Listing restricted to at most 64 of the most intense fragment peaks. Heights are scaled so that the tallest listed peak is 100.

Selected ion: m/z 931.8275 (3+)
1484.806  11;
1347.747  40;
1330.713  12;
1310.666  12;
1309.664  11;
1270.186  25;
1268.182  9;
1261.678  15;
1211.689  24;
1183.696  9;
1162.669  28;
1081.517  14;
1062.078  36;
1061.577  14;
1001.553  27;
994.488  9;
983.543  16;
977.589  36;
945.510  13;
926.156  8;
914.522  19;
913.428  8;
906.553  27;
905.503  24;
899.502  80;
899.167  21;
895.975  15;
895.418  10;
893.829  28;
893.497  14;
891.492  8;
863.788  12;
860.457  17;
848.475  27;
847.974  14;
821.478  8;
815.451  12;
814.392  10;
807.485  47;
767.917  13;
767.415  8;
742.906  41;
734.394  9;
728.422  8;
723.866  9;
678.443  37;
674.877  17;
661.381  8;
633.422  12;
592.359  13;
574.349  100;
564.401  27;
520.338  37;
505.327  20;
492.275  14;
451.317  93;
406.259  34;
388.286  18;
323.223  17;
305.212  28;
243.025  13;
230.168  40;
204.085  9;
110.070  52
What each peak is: 110.070 imm. H | 305.212 intact tag | 406.259 b1 | 451.317 y1 | 505.327 b2 | 564.401 y2 | 574.349 b3-H3PO4 | 674.877 b11-H3PO4^2 | 678.443 y3 | 723.866 b11^2 | 728.422 b5-H3PO4 | 734.394 y11-NH3^2 | 742.906 y11^2 | 767.415 b13-H3PO4^2 | 767.917 b13-H3PO4^2 13C | 807.485 y4 | 815.451 b6-H3PO4 | 847.974 y13^2 | 848.475 y13^2 13C | 891.492 y14^2 | 895.418 b6-H2O | 899.167 prec-H3PO4^3 | 906.553 y5 | 913.428 b6 | 914.522 b7-H3PO4 | 926.156 prec-NH3^3 | 977.589 y6 | 994.488 b7-H2O | 1001.553 b8-H3PO4 | 1061.577 y18^2 | 1062.078 y18^2 13C | 1081.517 b8-H2O | 1162.669 y8 | 1211.689 b10-H3PO4 | 1309.664 b10 | 1310.666 b10 13C | 1330.713 y10-NH3 | 1347.747 y10 | 1484.806 y11
Suggested sequence: (+304.21)-TVS(+79.97)PGSVSPIHGQGQAVENLK(+304.21) [95%]
Chemical formula: C106[13C]14H200N29[15N]4O40P
Theoretical neutral mass: 2792.4719 Da
Precursor error: -4.0 ppm
Explained intensity: 67%
Bond coverage: 15 of 20
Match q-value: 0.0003
Measured neutral mass: 2792.461 Da
Stretches of unproven order: P4-S6, P9-I10, G12-Q13, G14-Q15

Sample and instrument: Phosphoproteomics runs (pSer/pThr/pTyr) of TMT-labelled multiplexed samples, acquired in several TMT batches, each fractionated before LC-MS. The sample: fraction: 6. The digestion used trypsin. The technique used to fragment the peptides was HCD.